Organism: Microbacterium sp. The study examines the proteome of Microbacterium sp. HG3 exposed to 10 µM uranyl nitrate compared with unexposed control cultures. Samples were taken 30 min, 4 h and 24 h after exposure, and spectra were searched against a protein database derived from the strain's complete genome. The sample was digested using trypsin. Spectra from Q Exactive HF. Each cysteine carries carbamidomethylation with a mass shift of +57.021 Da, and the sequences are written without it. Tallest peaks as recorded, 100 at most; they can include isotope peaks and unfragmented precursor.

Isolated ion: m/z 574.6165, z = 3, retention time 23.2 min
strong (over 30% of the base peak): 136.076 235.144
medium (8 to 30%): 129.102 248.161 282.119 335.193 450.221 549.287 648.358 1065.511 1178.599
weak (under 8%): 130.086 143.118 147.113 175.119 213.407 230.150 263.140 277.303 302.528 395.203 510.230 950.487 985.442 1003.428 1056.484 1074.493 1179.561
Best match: VYSGHLDSGSAVVN[+0.9840]STK
Reliability: 99%
Lower-ranked matches: nothing close
Mods: deamidation on N14
Molecular formula: C73H116N20O28
Intensity explained: 91%
Bonds covered: 10 of 16
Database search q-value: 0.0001
Order taken from the database: V1-Y2, S3-H5, S8-A11
Peak labels: 129.102 = y1-H2O, 130.086 = y1-NH3, 136.076 = imm Y, 147.113 = y1, 230.150 = y2-H2O, 235.144 = a2, 248.161 = y2, 263.140 = b2, 282.119 = int. SGH, 335.193 = y3, 395.203 = y8-NH3^2+, 450.221 = y4, 549.287 = y5, 648.358 = y6, 950.487 = y10, 985.442 = b10-H2O, 1056.484 = b11-H2O, 1065.511 = y11, 1074.493 = b11, 1178.599 = y12